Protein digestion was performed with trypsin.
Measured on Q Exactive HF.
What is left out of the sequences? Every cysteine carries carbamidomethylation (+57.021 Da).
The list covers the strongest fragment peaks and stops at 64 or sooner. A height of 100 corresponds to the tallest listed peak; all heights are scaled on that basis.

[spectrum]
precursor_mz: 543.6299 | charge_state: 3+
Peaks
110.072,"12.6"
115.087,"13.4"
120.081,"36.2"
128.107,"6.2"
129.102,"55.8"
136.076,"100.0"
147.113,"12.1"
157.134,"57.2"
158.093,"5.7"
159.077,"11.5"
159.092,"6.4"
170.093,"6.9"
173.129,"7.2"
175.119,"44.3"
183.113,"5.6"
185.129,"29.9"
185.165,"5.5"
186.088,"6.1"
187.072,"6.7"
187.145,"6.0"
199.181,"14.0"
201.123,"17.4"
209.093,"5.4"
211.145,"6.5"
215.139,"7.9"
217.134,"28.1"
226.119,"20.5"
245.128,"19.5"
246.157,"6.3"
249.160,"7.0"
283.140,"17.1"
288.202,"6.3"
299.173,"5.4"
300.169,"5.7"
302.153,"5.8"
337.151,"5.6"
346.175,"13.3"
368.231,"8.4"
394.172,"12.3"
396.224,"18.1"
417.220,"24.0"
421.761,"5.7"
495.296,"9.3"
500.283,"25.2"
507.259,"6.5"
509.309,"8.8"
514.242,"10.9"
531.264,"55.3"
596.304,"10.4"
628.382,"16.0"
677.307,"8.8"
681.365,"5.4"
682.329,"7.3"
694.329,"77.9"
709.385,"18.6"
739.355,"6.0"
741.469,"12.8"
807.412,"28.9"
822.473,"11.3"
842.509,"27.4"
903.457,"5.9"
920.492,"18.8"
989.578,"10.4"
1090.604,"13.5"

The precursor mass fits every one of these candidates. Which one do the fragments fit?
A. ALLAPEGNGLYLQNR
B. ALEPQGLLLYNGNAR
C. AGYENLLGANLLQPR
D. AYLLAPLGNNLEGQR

Selected: B, ALEPQGLLLYNGNAR. b and y ions matched in the spectrum: 3 for A, 12 for B, 1 for C and 2 for D.

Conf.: 0.99
Annotated peaks: Y immonium (136.076), a2 (157.134), y1-NH3 (158.093), y1 (175.119), b2 (185.129), internal-QG (186.088), internal-PQ (226.119), y2 (246.157), internal-PQG (283.140), internal-QGL (299.173), internal-PQGL (396.224), y4 (417.220), internal-PQGLL (509.309), y5-NH3 (514.242), y5 (531.264), b6 (596.304), y6-NH3 (677.307), y6 (694.329), b7 (709.385), y7 (807.412), b8 (822.473), y8 (920.492), y10 (1090.604)